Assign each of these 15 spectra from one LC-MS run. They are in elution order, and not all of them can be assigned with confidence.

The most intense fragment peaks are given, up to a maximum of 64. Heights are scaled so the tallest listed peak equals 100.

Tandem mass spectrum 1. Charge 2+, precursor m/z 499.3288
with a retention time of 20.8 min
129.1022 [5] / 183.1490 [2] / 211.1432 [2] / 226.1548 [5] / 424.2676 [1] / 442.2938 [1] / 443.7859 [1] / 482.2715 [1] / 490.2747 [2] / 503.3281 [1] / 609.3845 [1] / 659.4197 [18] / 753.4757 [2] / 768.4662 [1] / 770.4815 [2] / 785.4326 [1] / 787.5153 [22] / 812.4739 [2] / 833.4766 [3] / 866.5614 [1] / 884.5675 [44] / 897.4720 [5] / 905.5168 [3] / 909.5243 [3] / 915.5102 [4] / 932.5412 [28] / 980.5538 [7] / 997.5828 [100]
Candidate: IPKGVSRKL (high)
Calculated mass: 996.6444 Da
Cleavages seen: 5 of 8
Protein: Large ribosomal subunit protein eL29 (RPL29, P47914)
Labelled peaks:
m/z 183.1490: a2
m/z 211.1432: b2
m/z 503.3281: y4
m/z 659.4197: y6
m/z 770.4815: y7-NH3
m/z 787.5153: y7
m/z 866.5614: b8
m/z 884.5675: y8

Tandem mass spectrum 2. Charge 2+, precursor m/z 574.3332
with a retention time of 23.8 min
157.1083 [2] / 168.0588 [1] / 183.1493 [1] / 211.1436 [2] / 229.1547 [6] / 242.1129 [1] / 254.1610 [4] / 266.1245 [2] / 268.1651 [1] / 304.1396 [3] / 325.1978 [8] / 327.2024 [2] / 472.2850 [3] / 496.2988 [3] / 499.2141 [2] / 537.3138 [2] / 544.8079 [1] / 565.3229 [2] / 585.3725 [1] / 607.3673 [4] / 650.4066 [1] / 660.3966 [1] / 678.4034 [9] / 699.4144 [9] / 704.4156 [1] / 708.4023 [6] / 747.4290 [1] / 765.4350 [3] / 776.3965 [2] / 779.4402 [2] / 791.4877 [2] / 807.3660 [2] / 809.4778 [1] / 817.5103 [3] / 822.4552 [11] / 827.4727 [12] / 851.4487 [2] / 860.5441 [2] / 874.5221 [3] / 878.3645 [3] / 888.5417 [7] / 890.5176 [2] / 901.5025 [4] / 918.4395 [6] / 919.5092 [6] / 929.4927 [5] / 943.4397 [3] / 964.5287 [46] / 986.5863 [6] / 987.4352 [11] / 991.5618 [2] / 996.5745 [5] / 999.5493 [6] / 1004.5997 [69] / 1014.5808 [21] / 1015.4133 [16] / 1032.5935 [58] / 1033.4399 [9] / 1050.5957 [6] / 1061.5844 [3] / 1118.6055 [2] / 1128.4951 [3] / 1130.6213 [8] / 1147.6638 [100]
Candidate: RPAPGKASGPLP (very high)
Calculated mass: 1146.6509 Da
Cleavages seen: 9 of 11
Protein: Apoptosis-enhancing nuclease (AEN, Q8WTP8)
Labelled peaks:
m/z 211.1436: y2-H2O
m/z 229.1547: y2
m/z 242.1129: internal SGP
m/z 254.1610: b2
m/z 268.1651: internal GPL
m/z 325.1978: b3
m/z 565.3229: parent-H2O²⁺
m/z 607.3673: b6
m/z 650.4066: a7
m/z 660.3966: b7-H2O
m/z 678.4034: b7
m/z 708.4023: y8-H2O
m/z 747.4290: b8-H2O
m/z 765.4350: b8
m/z 822.4552: b9
m/z 901.5025: b10-H2O
m/z 919.5092: b10
m/z 991.5618: y11
m/z 1004.5997: a11
m/z 1014.5808: b11-H2O
m/z 1032.5935: b11
m/z 1147.6638: parent

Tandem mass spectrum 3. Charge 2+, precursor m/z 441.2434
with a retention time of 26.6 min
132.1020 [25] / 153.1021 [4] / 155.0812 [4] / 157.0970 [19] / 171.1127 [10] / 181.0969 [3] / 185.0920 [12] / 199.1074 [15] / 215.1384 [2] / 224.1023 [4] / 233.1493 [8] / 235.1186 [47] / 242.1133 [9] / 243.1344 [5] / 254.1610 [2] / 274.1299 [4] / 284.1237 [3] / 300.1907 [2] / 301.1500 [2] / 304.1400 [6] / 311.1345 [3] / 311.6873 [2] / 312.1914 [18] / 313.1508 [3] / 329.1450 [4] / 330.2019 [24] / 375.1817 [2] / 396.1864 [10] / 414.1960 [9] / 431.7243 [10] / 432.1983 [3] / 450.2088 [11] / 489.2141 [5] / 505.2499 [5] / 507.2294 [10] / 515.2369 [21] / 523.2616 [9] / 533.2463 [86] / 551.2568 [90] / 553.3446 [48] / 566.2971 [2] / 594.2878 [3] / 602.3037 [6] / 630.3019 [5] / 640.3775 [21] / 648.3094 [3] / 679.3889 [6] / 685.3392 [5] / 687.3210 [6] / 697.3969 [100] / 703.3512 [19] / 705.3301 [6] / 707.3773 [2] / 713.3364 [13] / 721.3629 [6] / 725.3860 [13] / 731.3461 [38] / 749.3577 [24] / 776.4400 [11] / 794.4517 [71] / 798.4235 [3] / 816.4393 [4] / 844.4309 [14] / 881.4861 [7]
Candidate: SPGSPRPAL (high)
Calculated mass: 880.4767 Da
Cleavages seen: 6 of 8
Protein: DNA replication factor Cdt1 (CDT1, Q9H211)
Labelled peaks:
m/z 132.1020: y1
m/z 157.0970: a2
m/z 185.0920: b2
m/z 224.1023: b3-H2O
m/z 242.1133: b3
m/z 300.1907: y3
m/z 301.1500: a4
m/z 311.1345: b4-H2O
m/z 311.6873: y6-H2O²⁺
m/z 329.1450: b4
m/z 553.3446: y5
m/z 640.3775: y6
m/z 679.3889: y7-H2O
m/z 697.3969: y7
m/z 776.4400: y8-H2O
m/z 794.4517: y8
m/z 881.4861: parent

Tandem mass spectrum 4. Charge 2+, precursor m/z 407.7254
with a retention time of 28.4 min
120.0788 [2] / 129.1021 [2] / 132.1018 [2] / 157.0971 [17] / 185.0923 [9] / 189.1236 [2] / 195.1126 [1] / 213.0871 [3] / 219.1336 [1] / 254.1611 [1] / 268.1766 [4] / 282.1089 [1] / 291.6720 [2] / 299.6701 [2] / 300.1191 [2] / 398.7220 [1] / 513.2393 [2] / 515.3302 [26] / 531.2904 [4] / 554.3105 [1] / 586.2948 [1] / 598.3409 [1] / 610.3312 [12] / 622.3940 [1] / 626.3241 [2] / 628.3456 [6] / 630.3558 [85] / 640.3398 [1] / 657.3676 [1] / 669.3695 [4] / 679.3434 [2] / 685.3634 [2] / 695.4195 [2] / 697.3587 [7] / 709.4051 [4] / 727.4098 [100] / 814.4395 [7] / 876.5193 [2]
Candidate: SPDGRIAV (high)
Calculated mass: 813.4345 Da
Cleavages seen: 6 of 7
Protein: FHF complex subunit HOOK interacting protein 2A (FHIP2A, Q5W0V3)
Labelled peaks:
m/z 157.0971: a2
m/z 185.0923: b2
m/z 189.1236: y2
m/z 213.0871: internal PD
m/z 282.1089: b3-H2O
m/z 300.1191: b3
m/z 398.7220: parent-H2O²⁺
m/z 513.2393: b5
m/z 515.3302: y5
m/z 610.3312: internal PDGRIA
m/z 626.3241: b6
m/z 630.3558: y6
m/z 669.3695: a7
m/z 697.3587: b7
m/z 709.4051: y7-H2O
m/z 727.4098: y7
m/z 814.4395: parent

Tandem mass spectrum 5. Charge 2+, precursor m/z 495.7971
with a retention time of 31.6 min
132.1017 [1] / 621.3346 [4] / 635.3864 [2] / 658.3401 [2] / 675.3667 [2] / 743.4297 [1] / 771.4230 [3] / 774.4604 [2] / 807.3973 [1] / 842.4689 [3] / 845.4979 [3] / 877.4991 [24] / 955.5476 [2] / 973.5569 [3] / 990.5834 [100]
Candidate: GAARYRLAL (high)
Calculated mass: 989.5770 Da
Cleavages seen: 3 of 8
Protein: Lymphocyte antigen 75 (LY75, O60449)
Labelled peaks:
m/z 132.1017: y1
m/z 635.3864: y5
m/z 658.3401: b6-NH3
m/z 675.3667: b6
m/z 771.4230: b7-NH3
m/z 774.4604: y6-NH3
m/z 842.4689: b8-NH3
m/z 845.4979: y7-NH3
m/z 990.5834: parent

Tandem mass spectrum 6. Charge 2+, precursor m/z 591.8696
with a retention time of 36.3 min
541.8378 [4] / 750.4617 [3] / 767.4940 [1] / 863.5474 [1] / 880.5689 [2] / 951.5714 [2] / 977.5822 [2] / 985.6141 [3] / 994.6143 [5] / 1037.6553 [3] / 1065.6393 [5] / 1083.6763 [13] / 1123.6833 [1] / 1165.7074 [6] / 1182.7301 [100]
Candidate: RVREIIINAV (high)
Calculated mass: 1181.7244 Da
Cleavages seen: 4 of 9
Protein: Ribonucleoside-diphosphate reductase subunit M2 (RRM2, P31350)
Labelled peaks:
m/z 750.4617: b6-NH3
m/z 767.4940: b6
m/z 863.5474: b7-NH3
m/z 880.5689: b7
m/z 977.5822: b8-NH3
m/z 994.6143: b8
m/z 1037.6553: a9
m/z 1065.6393: b9
m/z 1182.7301: parent

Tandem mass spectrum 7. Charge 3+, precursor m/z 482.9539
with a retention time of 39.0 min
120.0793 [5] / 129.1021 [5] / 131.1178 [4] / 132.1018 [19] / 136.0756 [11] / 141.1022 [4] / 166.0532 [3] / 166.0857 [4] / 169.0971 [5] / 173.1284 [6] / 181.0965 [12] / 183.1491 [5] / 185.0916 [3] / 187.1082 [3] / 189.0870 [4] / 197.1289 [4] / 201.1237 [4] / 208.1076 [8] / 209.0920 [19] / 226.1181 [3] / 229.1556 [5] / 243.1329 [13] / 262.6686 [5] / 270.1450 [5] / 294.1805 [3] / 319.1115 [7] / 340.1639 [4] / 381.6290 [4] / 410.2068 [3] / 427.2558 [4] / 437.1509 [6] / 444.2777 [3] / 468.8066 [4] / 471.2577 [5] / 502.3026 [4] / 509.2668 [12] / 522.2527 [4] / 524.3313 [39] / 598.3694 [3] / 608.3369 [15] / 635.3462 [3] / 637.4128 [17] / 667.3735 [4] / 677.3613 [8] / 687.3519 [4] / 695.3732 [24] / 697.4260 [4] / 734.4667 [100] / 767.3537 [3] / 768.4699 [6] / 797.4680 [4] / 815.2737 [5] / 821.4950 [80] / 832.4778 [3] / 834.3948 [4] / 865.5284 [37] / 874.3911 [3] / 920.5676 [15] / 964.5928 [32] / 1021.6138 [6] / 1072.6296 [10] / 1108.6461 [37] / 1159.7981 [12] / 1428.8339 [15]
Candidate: QPISTVSPLHRVL (very high)
Calculated mass: 1445.8354 Da
Cleavages seen: 9 of 12
Protein: Protein mono-ADP-ribosyltransferase PARP4 (PARP4, Q9UKK3)
Labelled peaks:
m/z 132.1018: y1
m/z 169.0971: internal VS-H2O
m/z 173.1284: internal IS-CO
m/z 185.0916: internal SP
m/z 187.1082: internal VS
m/z 189.0870: internal ST
m/z 201.1237: internal IS
m/z 208.1076: b2-H2O
m/z 209.0920: b2-NH3
m/z 226.1181: b2
m/z 262.6686: y4²⁺
m/z 502.3026: y9-H2O²⁺
m/z 509.2668: b5-H2O
m/z 524.3313: y4
m/z 608.3369: b6-H2O
m/z 637.4128: y5
m/z 695.3732: b7-H2O
m/z 734.4667: y6
m/z 821.4950: y7
m/z 920.5676: y8
m/z 1021.6138: y9
m/z 1108.6461: y10

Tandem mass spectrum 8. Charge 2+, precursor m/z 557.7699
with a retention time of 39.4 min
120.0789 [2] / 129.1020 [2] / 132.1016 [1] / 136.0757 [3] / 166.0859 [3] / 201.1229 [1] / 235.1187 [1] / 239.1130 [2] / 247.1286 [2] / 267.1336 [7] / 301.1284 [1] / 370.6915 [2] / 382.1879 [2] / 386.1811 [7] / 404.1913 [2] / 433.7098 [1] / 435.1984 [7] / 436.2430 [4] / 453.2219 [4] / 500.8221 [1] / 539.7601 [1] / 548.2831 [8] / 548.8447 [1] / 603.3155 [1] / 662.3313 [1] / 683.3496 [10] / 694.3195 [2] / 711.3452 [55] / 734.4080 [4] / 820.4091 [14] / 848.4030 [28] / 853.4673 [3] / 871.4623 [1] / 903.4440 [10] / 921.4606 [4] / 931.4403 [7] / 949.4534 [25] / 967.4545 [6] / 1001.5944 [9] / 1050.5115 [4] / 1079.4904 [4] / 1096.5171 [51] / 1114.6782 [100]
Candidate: RYDLYHTF (high)
Calculated mass: 1113.5243 Da
Cleavages seen: 5 of 7
Protein: BOS complex subunit TMEM147 (TMEM147, Q9BVK8)
Labelled peaks:
m/z 120.0789: F immonium
m/z 136.0757: Y immonium
m/z 166.0859: y1
m/z 267.1336: y2
m/z 386.1811: y3-H2O
m/z 404.1913: y3
m/z 435.1984: b3
m/z 548.2831: b4
m/z 662.3313: y5-H2O
m/z 683.3496: a5
m/z 694.3195: b5-NH3
m/z 711.3452: b5
m/z 820.4091: a6
m/z 848.4030: b6
m/z 921.4606: a7
m/z 931.4403: b7-H2O
m/z 949.4534: b7

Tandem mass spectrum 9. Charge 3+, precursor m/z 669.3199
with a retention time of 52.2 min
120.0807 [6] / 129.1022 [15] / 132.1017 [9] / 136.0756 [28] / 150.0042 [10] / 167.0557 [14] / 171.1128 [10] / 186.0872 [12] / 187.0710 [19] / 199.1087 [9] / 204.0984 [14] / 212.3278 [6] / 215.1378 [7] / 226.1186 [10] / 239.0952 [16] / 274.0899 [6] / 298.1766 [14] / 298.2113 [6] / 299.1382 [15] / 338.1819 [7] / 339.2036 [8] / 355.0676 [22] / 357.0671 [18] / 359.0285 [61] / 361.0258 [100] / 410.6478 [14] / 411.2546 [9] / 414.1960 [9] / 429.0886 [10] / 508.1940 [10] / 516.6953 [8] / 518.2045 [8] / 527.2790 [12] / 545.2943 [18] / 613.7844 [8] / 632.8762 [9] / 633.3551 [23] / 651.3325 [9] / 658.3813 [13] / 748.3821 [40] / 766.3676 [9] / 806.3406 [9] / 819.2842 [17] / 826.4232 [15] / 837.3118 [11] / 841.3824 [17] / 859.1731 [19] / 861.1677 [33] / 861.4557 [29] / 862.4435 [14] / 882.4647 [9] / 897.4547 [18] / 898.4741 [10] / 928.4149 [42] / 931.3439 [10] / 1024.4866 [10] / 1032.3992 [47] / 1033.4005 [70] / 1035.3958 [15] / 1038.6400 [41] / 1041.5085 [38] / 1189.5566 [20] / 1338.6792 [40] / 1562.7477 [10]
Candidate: unknown

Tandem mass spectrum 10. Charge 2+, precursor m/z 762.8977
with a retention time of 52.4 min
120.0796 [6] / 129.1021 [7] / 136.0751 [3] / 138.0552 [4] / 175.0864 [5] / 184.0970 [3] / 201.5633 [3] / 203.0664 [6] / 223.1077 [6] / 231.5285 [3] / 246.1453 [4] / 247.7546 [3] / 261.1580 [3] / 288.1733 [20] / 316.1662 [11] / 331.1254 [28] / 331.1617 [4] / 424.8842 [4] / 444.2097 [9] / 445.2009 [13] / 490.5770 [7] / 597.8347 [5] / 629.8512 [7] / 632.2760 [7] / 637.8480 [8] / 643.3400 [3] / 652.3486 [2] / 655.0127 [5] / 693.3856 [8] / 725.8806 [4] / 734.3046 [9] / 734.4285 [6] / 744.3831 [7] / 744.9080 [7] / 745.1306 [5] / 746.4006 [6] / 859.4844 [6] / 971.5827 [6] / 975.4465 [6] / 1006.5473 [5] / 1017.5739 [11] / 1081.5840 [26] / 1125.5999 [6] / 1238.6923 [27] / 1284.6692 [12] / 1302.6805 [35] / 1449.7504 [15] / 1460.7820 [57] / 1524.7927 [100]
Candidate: SDQLSM[+15.9949]LRNKLFG (high)
Calculated mass: 1523.7766 Da
Cleavages seen: 6 of 12
Protein: Signal transducer and activator of transcription 2 (STAT2, P52630)
Labelled peaks:
m/z 120.0796: F immonium
m/z 203.0664: b2
m/z 223.1077: y2
m/z 331.1254: b3
m/z 444.2097: b4
m/z 597.8347: y10²⁺
m/z 643.3400: b11-NH3²⁺
m/z 734.4285: y6
m/z 1081.5840: y9
m/z 1125.5999: b10-CH4SO
m/z 1238.6923: b11-CH4SO
m/z 1284.6692: b11-H2O
m/z 1302.6805: b11
m/z 1449.7504: b12
m/z 1524.7927: parent

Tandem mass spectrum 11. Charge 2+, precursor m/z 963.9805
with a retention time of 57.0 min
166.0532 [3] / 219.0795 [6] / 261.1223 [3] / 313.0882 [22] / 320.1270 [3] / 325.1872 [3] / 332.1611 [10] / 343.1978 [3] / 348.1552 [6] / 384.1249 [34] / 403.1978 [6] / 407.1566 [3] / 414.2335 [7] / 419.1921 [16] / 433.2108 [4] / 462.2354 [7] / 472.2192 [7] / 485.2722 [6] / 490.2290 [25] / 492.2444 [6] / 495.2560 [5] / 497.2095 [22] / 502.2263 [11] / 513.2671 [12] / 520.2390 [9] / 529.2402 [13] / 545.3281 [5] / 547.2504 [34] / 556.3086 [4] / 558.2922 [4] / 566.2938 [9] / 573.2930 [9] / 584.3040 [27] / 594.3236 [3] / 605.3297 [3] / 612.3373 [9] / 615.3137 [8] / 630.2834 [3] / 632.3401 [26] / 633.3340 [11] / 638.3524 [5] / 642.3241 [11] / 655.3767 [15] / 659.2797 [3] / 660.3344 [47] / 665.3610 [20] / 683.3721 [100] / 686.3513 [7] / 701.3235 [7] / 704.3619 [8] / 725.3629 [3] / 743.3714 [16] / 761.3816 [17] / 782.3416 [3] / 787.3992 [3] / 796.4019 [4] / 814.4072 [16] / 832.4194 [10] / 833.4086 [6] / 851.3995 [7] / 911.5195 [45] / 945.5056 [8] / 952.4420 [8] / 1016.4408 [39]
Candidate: no reliable match

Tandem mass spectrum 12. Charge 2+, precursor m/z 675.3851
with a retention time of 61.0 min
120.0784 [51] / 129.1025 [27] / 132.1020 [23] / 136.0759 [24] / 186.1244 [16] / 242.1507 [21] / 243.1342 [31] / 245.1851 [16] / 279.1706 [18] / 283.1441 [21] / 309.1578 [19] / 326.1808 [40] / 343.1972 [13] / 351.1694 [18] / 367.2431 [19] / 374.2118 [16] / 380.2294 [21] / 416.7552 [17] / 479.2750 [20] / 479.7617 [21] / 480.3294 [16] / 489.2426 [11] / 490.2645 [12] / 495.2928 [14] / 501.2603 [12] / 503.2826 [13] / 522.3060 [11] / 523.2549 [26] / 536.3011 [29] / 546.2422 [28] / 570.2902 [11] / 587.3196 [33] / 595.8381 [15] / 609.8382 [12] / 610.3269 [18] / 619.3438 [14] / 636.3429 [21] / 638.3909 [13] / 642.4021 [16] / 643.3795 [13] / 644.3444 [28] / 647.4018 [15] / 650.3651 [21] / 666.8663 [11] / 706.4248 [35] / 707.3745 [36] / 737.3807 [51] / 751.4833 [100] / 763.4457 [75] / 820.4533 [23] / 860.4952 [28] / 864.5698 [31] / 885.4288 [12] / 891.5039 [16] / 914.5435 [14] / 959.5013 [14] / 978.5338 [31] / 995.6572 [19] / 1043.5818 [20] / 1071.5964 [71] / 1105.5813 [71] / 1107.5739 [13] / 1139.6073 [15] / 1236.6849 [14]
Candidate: IPRLPEGPPNFL (very high)
Calculated mass: 1348.7503 Da
Cleavages seen: 10 of 11
Protein: Huntingtin-interacting protein 1-related protein (HIP1R, O75146)
Labelled peaks:
m/z 120.0784: F immonium
m/z 132.1020: y1
m/z 279.1706: y2
m/z 309.1578: internal PPN
m/z 367.2431: b3
m/z 479.2750: b9²⁺
m/z 480.3294: b4
m/z 490.2645: y4
m/z 536.3011: b10²⁺
m/z 570.2902: y5-NH3
m/z 587.3196: y5
m/z 609.8382: b11²⁺
m/z 610.3269: y11-NH3²⁺
m/z 644.3444: y6
m/z 650.3651: internal PRLPEG
m/z 666.8663: parent-NH3²⁺
m/z 706.4248: b6
m/z 763.4457: b7
m/z 860.4952: b8
m/z 1071.5964: b10
m/z 1139.6073: y10
m/z 1236.6849: y11

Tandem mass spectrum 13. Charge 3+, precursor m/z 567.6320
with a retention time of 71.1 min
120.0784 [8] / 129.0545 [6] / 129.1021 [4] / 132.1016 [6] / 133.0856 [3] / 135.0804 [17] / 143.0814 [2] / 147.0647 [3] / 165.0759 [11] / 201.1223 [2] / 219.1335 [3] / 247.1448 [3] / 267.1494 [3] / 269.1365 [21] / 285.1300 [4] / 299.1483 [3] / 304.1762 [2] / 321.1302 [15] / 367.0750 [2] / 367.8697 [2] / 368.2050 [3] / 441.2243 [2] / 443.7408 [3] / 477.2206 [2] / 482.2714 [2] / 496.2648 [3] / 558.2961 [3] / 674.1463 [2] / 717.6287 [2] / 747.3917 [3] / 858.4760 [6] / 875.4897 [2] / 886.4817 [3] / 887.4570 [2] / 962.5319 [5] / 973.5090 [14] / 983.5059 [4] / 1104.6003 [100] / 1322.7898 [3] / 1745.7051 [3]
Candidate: unknown

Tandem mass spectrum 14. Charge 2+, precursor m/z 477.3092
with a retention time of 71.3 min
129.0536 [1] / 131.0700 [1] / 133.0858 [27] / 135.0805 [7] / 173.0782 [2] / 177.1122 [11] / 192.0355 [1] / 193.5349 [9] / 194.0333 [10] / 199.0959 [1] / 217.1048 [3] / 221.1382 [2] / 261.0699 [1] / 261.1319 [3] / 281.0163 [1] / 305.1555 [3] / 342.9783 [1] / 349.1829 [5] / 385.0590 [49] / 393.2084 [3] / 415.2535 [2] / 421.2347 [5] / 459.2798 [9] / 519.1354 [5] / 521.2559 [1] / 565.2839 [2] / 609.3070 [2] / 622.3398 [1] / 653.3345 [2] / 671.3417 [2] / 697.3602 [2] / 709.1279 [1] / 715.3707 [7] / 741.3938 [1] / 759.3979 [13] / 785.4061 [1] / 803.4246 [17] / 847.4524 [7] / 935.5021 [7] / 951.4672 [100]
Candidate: unidentified

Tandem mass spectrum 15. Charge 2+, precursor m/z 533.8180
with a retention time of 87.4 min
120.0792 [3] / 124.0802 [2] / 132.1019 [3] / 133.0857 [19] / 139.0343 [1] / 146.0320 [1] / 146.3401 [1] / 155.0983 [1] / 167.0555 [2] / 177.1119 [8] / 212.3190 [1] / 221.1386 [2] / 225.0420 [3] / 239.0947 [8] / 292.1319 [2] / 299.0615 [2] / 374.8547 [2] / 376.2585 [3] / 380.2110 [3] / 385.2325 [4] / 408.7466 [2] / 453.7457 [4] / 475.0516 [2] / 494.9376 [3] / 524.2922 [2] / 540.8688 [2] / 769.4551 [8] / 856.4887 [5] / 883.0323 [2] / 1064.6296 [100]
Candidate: unidentified

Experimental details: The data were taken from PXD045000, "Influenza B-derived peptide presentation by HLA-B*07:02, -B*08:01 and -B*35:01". Species: Homo sapiens. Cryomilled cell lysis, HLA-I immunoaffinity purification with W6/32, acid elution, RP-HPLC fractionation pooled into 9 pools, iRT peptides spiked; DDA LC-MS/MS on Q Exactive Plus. The sample: strain: C1R.B*07:02; material: B-lymphoblastoid cells; genotype: transfected with HLA-B*07:02; treatment: uninfected; extract: HLA class I peptides immunopurified with W6/32 antibody; fraction: pool 9. Protease treatment was omitted before the peptides were measured.